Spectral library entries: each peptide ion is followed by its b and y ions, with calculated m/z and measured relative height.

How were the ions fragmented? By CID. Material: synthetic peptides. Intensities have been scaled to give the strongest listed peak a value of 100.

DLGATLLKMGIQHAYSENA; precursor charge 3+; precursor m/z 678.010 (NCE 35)
204.098 3 y(2)
229.118 7 b(2)
286.140 4 b(3)
333.140 2 y(3)
357.177 6 b(4)
396.170 1 y(7)^2
406.747 1 b(8)^2
420.173 11 y(4)
458.225 3 b(5)
460.199 1 y(8)^2
472.268 1 b(9)^2
545.252 1 y(10)^2
557.320 4 b(11)^2
571.309 7 b(6)
583.236 3 y(5)
610.772 7 y(11)^2
621.350 9 b(12)^2
654.273 4 y(6)
684.393 3 b(7)
689.879 3 b(13)^2
725.398 8 b(14)^2
731.361 7 y(13)^2
787.903 8 y(14)^2
791.332 3 y(7)
806.929 100 b(15)^2
812.488 2 b(8)
838.427 19 y(15)^2
850.445 20 b(16)^2
873.946 3 y(16)^2
902.457 45 y(17)^2
914.967 95 b(17)^2
919.390 2 y(8)
943.528 2 b(9)
1000.550 1 b(10)
1032.474 1 y(9)
1089.496 1 y(10)
1113.634 1 b(11)
1220.536 1 y(11)
1241.692 1 b(12)
1378.751 1 b(13)

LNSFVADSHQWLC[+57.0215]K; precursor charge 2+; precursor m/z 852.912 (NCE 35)
307.143 19 y(2)
315.166 5 b(3)
420.228 15 y(3)
462.235 3 b(4)
479.732 2 y(7)^2
486.233 1 b(9)^2
537.245 2 y(8)^2
550.262 1 b(10)^2
561.303 6 b(5)
572.764 9 y(9)^2
606.307 32 y(4)
622.298 11 y(10)^2
632.340 3 b(6)
643.302 4 b(11)^2
695.832 21 y(11)^2
699.844 4 b(12)^2
734.365 18 y(5)
739.348 66 y(12)^2
747.367 12 b(7)
779.859 8 b(13)^2
796.370 24 y(13)^2
834.399 13 b(8)
871.424 21 y(6)
958.456 60 y(7)
971.458 17 b(9)
1073.483 50 y(8)
1099.517 32 b(10)
1144.520 100 y(9)
1243.589 37 y(10)
1285.596 22 b(11)
1390.657 5 y(11)
1398.680 30 b(12)
1477.689 5 y(12)
1558.711 10 b(13)

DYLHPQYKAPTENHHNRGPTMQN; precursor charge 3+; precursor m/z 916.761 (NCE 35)
261.119 1 y(2)
279.098 1 b(2)
392.160 1 y(3)
392.182 1 b(3)
402.195 1 y(7)^2
459.211 1 b(7)^2
459.217 1 y(8)^2
493.208 1 y(4)
523.259 1 b(8)^2
529.241 24 b(4)
590.260 1 y(5)
596.275 2 y(10)^2
626.293 2 b(5)
647.282 4 y(6)
653.297 3 y(11)^2
722.349 4 b(12)^2
754.352 3 b(6)
768.342 7 y(13)^2
803.383 8 y(7)
816.868 4 y(14)^2
847.900 6 b(14)^2
852.387 16 y(15)^2
973.451 4 b(16)^2
997.966 6 y(17)^2
1045.510 10 b(8)
1051.501 8 b(17)^2
1054.485 12 y(9)
1061.995 2 y(18)^2
1080.012 4 b(18)^2
1110.522 100 y(19)^2
1116.547 1 b(9)
1128.538 1 b(19)^2
1179.051 10 y(20)^2
1179.062 10 b(20)^2
1191.544 3 y(10)
1213.600 1 b(10)
1235.593 1 y(21)^2
1305.587 4 y(11)
1317.125 1 y(22)^2
1443.690 4 b(12)
1535.677 1 y(13)
1557.733 2 b(13)
1632.730 2 y(14)
1694.792 1 b(14)
1703.767 2 y(15)
1831.851 1 b(15)
1831.862 1 y(16)

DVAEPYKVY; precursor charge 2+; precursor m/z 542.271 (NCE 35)
182.081 18 y(1)
215.103 15 b(2)
281.150 9 y(2)
286.140 13 b(3)
335.184 3 y(5)^2
399.705 1 y(6)^2
402.200 1 b(7)^2
409.245 2 y(3)
415.182 46 b(4)
435.224 7 y(7)^2
451.735 4 b(8)^2
484.758 1 y(8)^2
512.235 1 b(5)
572.308 1 y(4)
669.361 100 y(5)
675.298 2 b(6)
798.403 18 y(6)
803.393 15 b(7)
869.440 36 y(7)
902.462 78 b(8)

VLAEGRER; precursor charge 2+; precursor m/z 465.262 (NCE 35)
175.119 68 y(1)
213.160 44 b(2)
259.146 54 y(4)^2
284.197 21 b(3)
304.162 19 y(2)
313.685 11 b(6)^2
323.667 51 y(5)^2
359.186 100 y(6)^2
378.206 30 b(7)^2
413.239 28 b(4)
415.728 80 y(7)^2
460.263 8 y(3)
470.261 3 b(5)
517.284 66 y(4)
626.362 24 b(6)
646.327 37 y(5)
717.364 56 y(6)
755.405 93 b(7)
830.448 9 y(7)

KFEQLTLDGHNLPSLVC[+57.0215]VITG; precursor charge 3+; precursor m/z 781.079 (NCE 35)
267.140 1 b(4)^2
276.171 1 b(2)
290.171 3 y(3)
374.205 1 b(6)^2
389.239 1 y(4)
405.213 1 b(3)
488.261 1 b(8)^2
516.772 1 b(9)^2
533.272 1 b(4)
549.270 8 y(5)
585.301 1 b(10)^2
642.323 3 b(11)^2
646.356 1 b(5)
648.339 3 y(6)
698.865 15 b(12)^2
741.375 10 y(14)^2
747.391 9 b(13)^2
747.404 9 b(6)
761.423 1 y(7)
790.907 1 b(14)^2
797.917 1 y(15)^2
847.449 12 b(15)^2
848.440 4 y(16)^2
848.455 4 y(8)
860.488 1 b(7)
896.983 51 b(16)^2
945.507 6 y(9)
969.012 1 y(18)^2
975.515 2 b(8)
976.999 24 b(17)^2
1026.533 93 b(18)^2
1032.536 1 b(9)
1033.533 2 y(19)^2
1083.075 100 b(19)^2
1107.067 1 y(20)^2
1133.599 1 b(20)^2
1169.595 1 b(10)
1172.634 1 y(11)
1283.638 1 b(11)
1309.693 1 y(12)
1366.715 1 y(13)

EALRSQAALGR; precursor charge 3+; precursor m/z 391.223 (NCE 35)
116.574 1 y(2)^2
173.116 8 y(3)^2
175.119 4 y(1)
201.087 2 b(2)
208.634 23 y(4)^2
232.140 67 y(2)
244.153 20 y(5)^2
279.156 1 b(5)^2
308.182 6 y(6)^2
314.171 1 b(3)
343.185 11 b(6)^2
345.224 98 y(3)
351.698 11 y(7)^2
378.704 8 b(7)^2
414.222 10 b(8)^2
416.262 100 y(4)
429.749 11 y(8)^2
470.272 5 b(4)
470.764 5 b(9)^2
486.291 11 y(9)^2
487.299 95 y(5)
499.275 2 b(10)^2
521.809 6 y(10)^2
557.304 6 b(5)
615.357 2 y(6)
685.363 3 b(6)
702.389 1 y(7)
756.400 1 b(7)
827.437 1 b(8)

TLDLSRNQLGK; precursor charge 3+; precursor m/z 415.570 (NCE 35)
147.113 1 y(1)
159.113 1 y(3)^2
204.134 1 y(2)
215.139 12 b(2)
223.142 1 y(4)^2
280.164 1 y(5)^2
317.218 1 y(3)
330.166 2 b(3)
343.695 1 b(6)^2
358.214 1 y(6)^2
400.717 1 b(7)^2
401.730 4 y(7)^2
443.250 1 b(4)
445.277 1 y(4)
458.272 8 y(8)^2
464.746 1 b(8)^2
515.786 100 y(9)^2
521.288 1 b(9)^2
530.282 1 b(5)
549.799 1 b(10)^2
559.320 1 y(5)
572.328 10 y(10)^2
686.383 1 b(6)
715.421 1 y(6)
800.426 1 b(7)
915.537 1 y(8)

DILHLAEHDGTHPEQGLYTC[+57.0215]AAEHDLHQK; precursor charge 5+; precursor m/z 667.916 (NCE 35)
214.119 1 y(5)^3
229.118 16 b(2)
240.134 4 b(4)^2
259.805 4 y(6)^3
263.161 2 y(4)^2
275.171 8 y(2)
302.819 7 y(7)^3
310.500 4 b(8)^3
332.195 1 b(6)^2
342.202 6 b(3)
350.177 2 y(9)^3
389.204 17 y(6)^2
401.532 2 b(11)^3
412.230 14 y(3)
437.203 12 y(11)^3
447.218 6 b(12)^3
465.246 18 b(8)^2
479.261 23 b(4)
489.244 21 y(8)^2
522.583 79 b(14)^3
522.759 79 b(9)^2
524.762 10 y(9)^2
525.314 46 y(4)
529.252 5 y(13)^3
548.260 18 y(14)^3
551.270 17 b(10)^2
565.269 45 b(15)^3
584.276 56 b(16)^3
592.345 36 b(5)
604.777 30 y(10)^2
640.341 54 y(5)
655.301 60 y(11)^2
663.382 3 b(6)
670.323 2 b(12)^2
676.325 7 b(18)^3
711.997 11 y(18)^3
718.849 3 b(13)^2
736.833 87 y(12)^2
764.687 59 y(20)^3
783.371 17 b(14)^2
787.031 16 b(21)^3
792.425 30 b(7)
793.375 37 y(13)^2
803.029 100 y(21)^3
810.710 9 b(22)^3
821.886 94 y(14)^2
847.400 14 b(15)^2
848.716 21 y(22)^3
853.724 7 b(23)^3
875.911 40 b(16)^2
885.915 99 y(15)^2
891.730 10 y(23)^3
899.410 4 b(24)^3
906.443 18 y(7)
915.409 57 y(24)^3
929.484 12 b(8)
932.453 60 b(17)^2
937.752 27 b(25)^3
950.436 32 y(16)^2
953.103 64 y(25)^3
975.447 24 b(26)^3
977.480 12 y(8)
998.790 22 y(26)^3
998.963 22 y(17)^2
1013.984 12 b(18)^2
1036.484 4 y(27)^3
1044.511 12 b(9)
1048.517 11 y(9)
1064.508 7 b(19)^2
1067.492 6 y(18)^2
1101.532 4 b(10)
1118.016 3 y(19)^2
1202.580 10 b(11)
1208.548 3 y(10)
1215.561 1 b(22)^2
1272.570 1 y(22)^2
1280.082 2 b(23)^2
1309.595 2 y(11)
1339.639 4 b(12)
1348.612 1 b(24)^2
1472.659 2 y(12)
1497.681 1 y(26)^2
1642.764 1 y(14)

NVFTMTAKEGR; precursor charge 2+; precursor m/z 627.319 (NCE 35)
214.119 10 b(2)
232.140 12 y(2)
280.661 1 y(5)^2
331.185 1 y(6)^2
361.183 27 y(3)
361.187 27 b(3)
396.705 3 y(7)^2
447.229 8 y(8)^2
447.231 8 b(8)^2
462.235 6 b(4)
489.278 16 y(4)
511.752 13 b(9)^2
520.763 100 y(9)^2
560.315 16 y(5)
570.298 10 y(10)^2
593.275 2 b(5)
661.363 32 y(6)
694.323 3 b(6)
765.360 3 b(7)
792.403 33 y(7)
893.451 53 y(8)
893.455 53 b(8)
1022.498 22 b(9)
1040.519 58 y(9)
1079.519 1 b(10)
1139.588 1 y(10)

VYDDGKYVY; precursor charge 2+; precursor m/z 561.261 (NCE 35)
182.081 30 y(1)
263.139 26 b(2)
281.150 4 y(2)
378.166 9 b(3)
421.190 1 b(7)^2
430.195 1 y(7)^2
444.213 2 y(3)
470.724 11 b(8)^2
493.193 6 b(4)
511.727 5 y(8)^2
550.214 1 b(5)
572.308 1 y(4)
629.329 8 y(5)
678.309 7 b(6)
744.356 14 y(6)
841.373 11 b(7)
859.383 83 y(7)
940.441 100 b(8)
1022.447 6 y(8)

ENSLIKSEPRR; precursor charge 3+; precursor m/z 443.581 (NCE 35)
166.114 1 y(2)^2
175.119 9 y(1)
214.640 100 y(3)^2
244.093 2 b(2)
279.161 1 y(4)^2
322.677 9 y(5)^2
331.125 1 b(3)
331.220 1 y(2)
343.198 1 b(6)^2
386.714 26 b(7)^2
386.725 26 y(6)^2
428.273 4 y(3)
443.267 4 y(7)^2
451.235 1 b(8)^2
499.761 7 b(9)^2
499.809 7 y(8)^2
543.325 19 y(9)^2
557.293 1 b(5)
557.315 1 y(4)
577.812 4 b(10)^2
600.346 4 y(10)^2
644.347 1 y(5)
685.388 1 b(6)
772.420 1 b(7)
772.442 1 y(6)
885.526 2 y(7)
901.463 5 b(8)

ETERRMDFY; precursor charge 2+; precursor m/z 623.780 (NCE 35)
182.081 6 y(1)
231.098 2 b(2)
329.150 22 y(2)
336.675 4 b(5)^2
360.140 1 b(3)
366.163 8 y(5)^2
402.195 4 b(6)^2
444.177 45 y(3)
444.213 45 y(6)^2
459.709 100 b(7)^2
516.241 7 b(4)
533.243 35 b(8)^2
559.258 26 y(8)^2
575.217 4 y(4)
672.342 3 b(5)
731.318 4 y(5)
803.383 1 b(6)
887.419 1 y(6)
918.410 1 b(7)
1016.462 1 y(7)
1065.478 3 b(8)
1117.510 1 y(8)

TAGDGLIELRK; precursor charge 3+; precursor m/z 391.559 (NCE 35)
147.113 1 y(1)
152.111 1 y(2)^2
173.092 8 b(2)
208.653 1 y(3)^2
230.114 1 b(3)
273.174 1 y(4)^2
303.214 1 y(2)
329.716 1 y(5)^2
345.140 1 b(4)
402.162 1 b(5)
414.769 4 y(7)^2
416.298 1 y(3)
472.282 2 y(8)^2
500.793 100 y(9)^2
513.783 1 b(10)^2
515.246 1 b(6)
536.311 20 y(10)^2
545.341 1 y(4)
628.330 1 b(7)
658.425 1 y(5)
757.373 1 b(8)
828.530 1 y(7)
943.557 1 y(8)